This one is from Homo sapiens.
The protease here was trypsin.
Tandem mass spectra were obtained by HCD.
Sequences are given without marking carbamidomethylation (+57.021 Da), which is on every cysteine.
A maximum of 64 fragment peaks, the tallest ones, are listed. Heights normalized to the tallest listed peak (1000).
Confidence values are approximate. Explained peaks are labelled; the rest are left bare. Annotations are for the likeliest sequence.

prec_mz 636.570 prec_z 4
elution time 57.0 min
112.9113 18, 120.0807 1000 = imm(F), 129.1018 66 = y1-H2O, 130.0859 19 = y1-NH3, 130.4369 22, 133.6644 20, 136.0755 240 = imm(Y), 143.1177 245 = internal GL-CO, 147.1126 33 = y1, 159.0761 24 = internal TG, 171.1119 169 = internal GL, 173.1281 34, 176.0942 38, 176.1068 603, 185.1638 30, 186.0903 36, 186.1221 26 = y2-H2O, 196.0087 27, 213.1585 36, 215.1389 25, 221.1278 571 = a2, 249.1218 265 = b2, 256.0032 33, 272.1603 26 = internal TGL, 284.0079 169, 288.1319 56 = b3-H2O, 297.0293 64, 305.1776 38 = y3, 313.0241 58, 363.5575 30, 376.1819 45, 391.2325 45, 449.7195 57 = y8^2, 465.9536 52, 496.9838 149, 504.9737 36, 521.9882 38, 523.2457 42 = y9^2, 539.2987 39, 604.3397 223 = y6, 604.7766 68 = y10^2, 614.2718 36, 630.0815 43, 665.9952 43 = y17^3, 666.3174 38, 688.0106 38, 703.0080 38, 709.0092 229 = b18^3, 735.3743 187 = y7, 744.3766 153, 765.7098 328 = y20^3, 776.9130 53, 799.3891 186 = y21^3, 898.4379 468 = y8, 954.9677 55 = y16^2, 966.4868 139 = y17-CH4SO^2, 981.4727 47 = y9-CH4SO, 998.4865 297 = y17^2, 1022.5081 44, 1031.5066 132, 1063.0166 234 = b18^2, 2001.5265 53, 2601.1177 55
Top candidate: FTGLESIFRAVNYM(+15.99)YMGKNTGK, very likely
Modified residues: oxidation on M14
Theoretical neutral mass: 2542.2349 Da
Backbone bonds with an ion: 12 of 21
Precursor neutral mass: 2542.251 Da
Stretches of unproven order: G3-E5, I7-N12, G17-K18, T20-G21